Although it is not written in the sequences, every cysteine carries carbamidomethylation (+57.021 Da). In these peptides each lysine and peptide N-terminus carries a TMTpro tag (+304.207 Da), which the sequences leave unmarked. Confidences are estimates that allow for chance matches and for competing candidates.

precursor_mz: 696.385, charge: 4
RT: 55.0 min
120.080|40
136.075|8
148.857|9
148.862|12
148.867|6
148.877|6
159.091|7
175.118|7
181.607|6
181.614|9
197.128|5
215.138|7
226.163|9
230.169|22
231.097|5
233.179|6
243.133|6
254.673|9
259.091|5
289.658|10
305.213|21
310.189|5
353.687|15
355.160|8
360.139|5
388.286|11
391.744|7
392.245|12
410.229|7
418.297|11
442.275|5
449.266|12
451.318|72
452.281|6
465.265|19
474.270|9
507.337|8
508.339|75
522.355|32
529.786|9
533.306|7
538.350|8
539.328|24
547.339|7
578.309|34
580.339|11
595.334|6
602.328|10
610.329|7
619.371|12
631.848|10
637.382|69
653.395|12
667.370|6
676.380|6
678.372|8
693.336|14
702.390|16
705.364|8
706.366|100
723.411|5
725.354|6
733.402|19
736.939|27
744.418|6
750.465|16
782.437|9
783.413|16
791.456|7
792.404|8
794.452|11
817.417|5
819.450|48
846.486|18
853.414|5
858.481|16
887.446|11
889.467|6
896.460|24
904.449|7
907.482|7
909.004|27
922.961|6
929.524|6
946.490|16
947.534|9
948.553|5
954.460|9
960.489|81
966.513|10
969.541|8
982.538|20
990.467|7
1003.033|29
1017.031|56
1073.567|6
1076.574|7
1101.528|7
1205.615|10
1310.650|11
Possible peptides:
  SGEQIFTQDVRPEQLLEGK, high, 99%
Mods: only the fixed ones; Theoretical neutral mass: 2781.5158 Da; Share of listed intensity explained: 57%; Backbone bonds with an ion: 16 of 18; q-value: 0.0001; Protein match: Caskin-2 (CASKIN2, Q8WXE0); Species: Homo sapiens; Neutral mass: 2781.511 Da; Stretches of unproven order: V10-R11, P12-E13
Fragment matches:
mz,ion
120.08,imm. F
215.14,int(LE-CO)
226.16,y1++
243.13,int(LE)
254.67,y2++
305.21,whole tag
310.19,y3-H2O++
355.16,int(PEQ)
392.25,b1
449.27,b2
451.32,y1
508.34,y2
578.31,b3
619.37,y3-H2O
637.38,y3
678.37,a4
706.37,b4
736.94,y10++
750.47,y4
783.41,b11++
791.46,a5
794.45,y11++
819.45,b5
858.48,y12++
896.46,b13++
909.00,y13++
960.49,b14++
966.51,b6
982.54,y14++
1017.03,b15++
1073.57,b16++
1310.65,b9

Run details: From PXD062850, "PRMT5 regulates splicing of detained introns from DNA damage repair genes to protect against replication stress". Sample source (organism): Homo sapiens. The sample: material: Merkel cell carcinoma cells. Enzyme: trypsin. Mass spectrometer Orbitrap Eclipse, fragmentation HCD.